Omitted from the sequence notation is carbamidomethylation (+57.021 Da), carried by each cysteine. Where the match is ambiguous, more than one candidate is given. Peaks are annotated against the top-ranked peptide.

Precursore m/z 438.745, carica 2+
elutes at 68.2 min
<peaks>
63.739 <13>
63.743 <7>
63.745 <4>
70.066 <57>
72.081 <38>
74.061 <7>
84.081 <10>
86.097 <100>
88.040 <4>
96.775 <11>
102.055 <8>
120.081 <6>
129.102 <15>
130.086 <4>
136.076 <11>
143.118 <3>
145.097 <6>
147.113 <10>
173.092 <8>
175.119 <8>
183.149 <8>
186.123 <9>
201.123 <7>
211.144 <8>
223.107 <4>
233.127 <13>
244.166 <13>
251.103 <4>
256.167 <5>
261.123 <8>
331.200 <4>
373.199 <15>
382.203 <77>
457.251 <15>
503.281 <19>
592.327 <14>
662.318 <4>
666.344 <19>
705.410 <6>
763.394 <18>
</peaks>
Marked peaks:
- y1, 147.113
- y2, 244.166
- y3, 331.200
- y5, 503.281
- y6, 666.344
- y7, 763.394
- y7++, 382.203
- b2, 211.144
- y1-H2O, 129.102
- y1-NH3, 130.086
- y7-H2O++, 373.199
- a2, 183.149
- internal TA-CO, 145.097
- internal TA, 173.092
- internal PY-CO, 233.127
- internal PY, 261.123
- imm(P), 70.066
- imm(T), 74.061
- imm(K-NH3), 84.081
- imm(L/I), 86.097
- imm(Y), 136.076
Peptide matches:
- IPYTASPK, probability 0.99
Modified residues: none | Elemental formula: C41H65N9O12 | Matched intensity: 72% | Cleavages seen: 6 of 7 | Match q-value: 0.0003 | Precursor neutral mass: 875.475 Da | Order not fixed by the main ion series: T4-A5

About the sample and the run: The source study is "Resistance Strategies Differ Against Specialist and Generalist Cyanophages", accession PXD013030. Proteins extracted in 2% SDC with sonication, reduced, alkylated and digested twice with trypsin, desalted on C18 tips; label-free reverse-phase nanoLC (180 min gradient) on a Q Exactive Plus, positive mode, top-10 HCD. Sample details: organism: Synechococcus; treatment: cyanophage infection. The proteins had been digested by trypsin. MS/MS fragmentation: HCD.